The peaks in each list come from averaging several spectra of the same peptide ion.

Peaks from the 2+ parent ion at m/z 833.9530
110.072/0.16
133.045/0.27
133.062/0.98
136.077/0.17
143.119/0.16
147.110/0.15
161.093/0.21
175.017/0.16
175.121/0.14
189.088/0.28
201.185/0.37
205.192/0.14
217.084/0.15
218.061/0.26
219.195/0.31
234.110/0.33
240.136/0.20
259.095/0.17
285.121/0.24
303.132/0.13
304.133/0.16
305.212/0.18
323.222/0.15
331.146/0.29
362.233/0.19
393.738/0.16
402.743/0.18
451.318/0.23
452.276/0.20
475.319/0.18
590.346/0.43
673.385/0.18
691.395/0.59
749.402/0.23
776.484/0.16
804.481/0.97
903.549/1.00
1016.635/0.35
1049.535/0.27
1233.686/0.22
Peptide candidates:
- [+304.2054]-GIDTIVLC[+57.0215]GISTN (very high)
Modifications: an iTRAQ 8-plex tag on the N-terminus and carbamidomethylation on C8
Formula: C64[13C]7H123N18[15N]O24S
Calculated monoisotopic mass: 1665.8914 Da
Cleavages seen: 10 of 12
Protein: Isochorismatase family protein YecD (yecD, P0ADI7)
Location: 120-132
Order taken from the database: C8-G9, I10-S11
Fragment annotation:
133.045	imm. C(cam)
133.062	y1
161.093	int ST-CO
189.088	int ST
217.084	y2-NH3
218.061	int C[+57.0215]G
234.110	y2
303.132	y3-H2O
305.212	cleaved tag
331.146	int LC[+57.0215]G
362.233	b1
475.319	b2
590.346	b3
673.385	b4-H2O
691.395	b4
776.484	a5
804.481	b5
903.549	b6
1016.635	b7
1233.686	b9

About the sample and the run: The sample is from Escherichia coli. Spectra were acquired by HCD fragmentation.